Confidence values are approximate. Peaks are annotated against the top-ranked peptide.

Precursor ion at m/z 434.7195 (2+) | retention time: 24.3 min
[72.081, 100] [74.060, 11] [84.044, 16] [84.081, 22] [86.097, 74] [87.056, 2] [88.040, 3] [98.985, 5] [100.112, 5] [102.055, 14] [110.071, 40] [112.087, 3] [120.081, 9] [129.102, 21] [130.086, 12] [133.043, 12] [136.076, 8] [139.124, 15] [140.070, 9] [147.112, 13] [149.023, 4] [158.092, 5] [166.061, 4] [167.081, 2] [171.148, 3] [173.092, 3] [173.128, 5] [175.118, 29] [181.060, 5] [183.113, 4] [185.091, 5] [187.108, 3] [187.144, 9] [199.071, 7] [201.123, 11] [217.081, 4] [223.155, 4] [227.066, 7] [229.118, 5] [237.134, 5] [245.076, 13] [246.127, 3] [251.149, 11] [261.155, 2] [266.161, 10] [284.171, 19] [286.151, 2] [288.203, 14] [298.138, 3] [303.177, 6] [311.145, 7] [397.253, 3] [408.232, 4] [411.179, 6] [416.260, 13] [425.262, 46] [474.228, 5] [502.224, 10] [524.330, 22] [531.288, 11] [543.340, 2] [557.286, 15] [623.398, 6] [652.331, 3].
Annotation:
147.112: y1 +K
284.171: y2 +H
397.253: y3 +I
557.286: y4 +C(+57.02)
129.102: y1-H2O
130.086: y1-NH3
266.161: y2-H2O
84.044: a1
185.091: a2
411.179: int C(+57.02)IH
72.081: immonium V
74.060: immonium T
84.081: immonium K-NH3
86.097: immonium L/I
110.071: immonium H
133.043: immonium C(cam)
Interpretation: (-17.03)-QTVC(+57.02)IHK
Confidence in the match: secure
Runners-up: none
Formula: C37H61N11O11S | Mass error: -3.3 ppm | Explained intensity: 50% | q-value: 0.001 | Protein: Adenylyl cyclase-associated protein (G4LVI8) | Location: 353-359 | Organism: Schistosoma mansoni | Measured neutral mass: 867.424 Da | Residues whose order the peaks leave open: Q1-V3

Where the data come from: In terms of species, the sample is from Schistosoma mansoni. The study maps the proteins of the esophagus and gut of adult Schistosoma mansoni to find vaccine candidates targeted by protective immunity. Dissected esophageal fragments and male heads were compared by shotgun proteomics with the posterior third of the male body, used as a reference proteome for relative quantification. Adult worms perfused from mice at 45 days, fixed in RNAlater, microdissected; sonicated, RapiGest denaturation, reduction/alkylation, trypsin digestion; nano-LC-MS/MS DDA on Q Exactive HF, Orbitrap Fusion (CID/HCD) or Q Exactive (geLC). Conditions of this sample: material: male head; time: adult, 45 days after mouse infection; sex: male. The peptides result from digestion with trypsin.